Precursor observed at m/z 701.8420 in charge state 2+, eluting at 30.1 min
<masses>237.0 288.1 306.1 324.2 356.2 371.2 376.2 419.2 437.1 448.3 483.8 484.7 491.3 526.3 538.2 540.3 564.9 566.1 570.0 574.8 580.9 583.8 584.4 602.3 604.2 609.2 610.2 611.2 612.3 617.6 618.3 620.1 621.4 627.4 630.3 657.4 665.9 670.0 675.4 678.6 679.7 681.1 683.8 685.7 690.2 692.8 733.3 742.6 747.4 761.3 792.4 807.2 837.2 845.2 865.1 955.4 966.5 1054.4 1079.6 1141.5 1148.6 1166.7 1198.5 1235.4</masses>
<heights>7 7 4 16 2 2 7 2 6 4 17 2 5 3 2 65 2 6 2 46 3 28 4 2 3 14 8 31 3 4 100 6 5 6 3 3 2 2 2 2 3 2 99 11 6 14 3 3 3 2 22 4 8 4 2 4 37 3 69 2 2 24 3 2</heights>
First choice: (+229.16)-AFYPEEISSM
Certainty: almost certain
Molecular formula: C61[13C]4H96N11[15N]O20S; Monoisotopic mass: 1401.6689 Da; Backbone bonds with an ion: 6 of 9; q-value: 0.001; Observed mass: 1401.669 Da; Termini: one end was not made by the enzyme; Residues whose order the peaks leave open: A1-F2, P4-E5, S9-M10
Annotation:
y2 +SM	237.0
y3 +S	324.2
y4 +I	437.1
y5 +E	566.1
y7 +PE	792.4
y8 +Y	955.4
b2 +(+229.16)-AF	448.3
b3 +Y	611.2
b5 +PE	837.2
b6 +E	966.5
b7 +I	1079.6
b8 +S	1166.7
y3-18	306.1
y4-18	419.2
b8-18	1148.6
b9-18	1235.4
parent-18^2+	692.8
b3 isotope	612.3

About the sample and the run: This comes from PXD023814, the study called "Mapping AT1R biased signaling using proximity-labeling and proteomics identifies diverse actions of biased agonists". The specimen is from Homo sapiens. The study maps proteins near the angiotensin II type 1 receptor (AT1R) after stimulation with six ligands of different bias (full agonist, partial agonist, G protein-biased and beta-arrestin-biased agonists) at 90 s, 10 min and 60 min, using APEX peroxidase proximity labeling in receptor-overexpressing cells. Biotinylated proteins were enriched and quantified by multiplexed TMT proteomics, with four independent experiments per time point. Sample conditions: material: cells (streptavidin-enriched proximity-labeled proteins); genotype: doxycycline-inducible AT1R-APEX overexpression; extract: biotin-streptavidin enrichment; method: TMT multiplexed labeling, Orbitrap. The enzyme used for digestion was trypsin. Peptide fragmentation: CID. Fragment masses are of low resolution, good to about 0.5 m/z.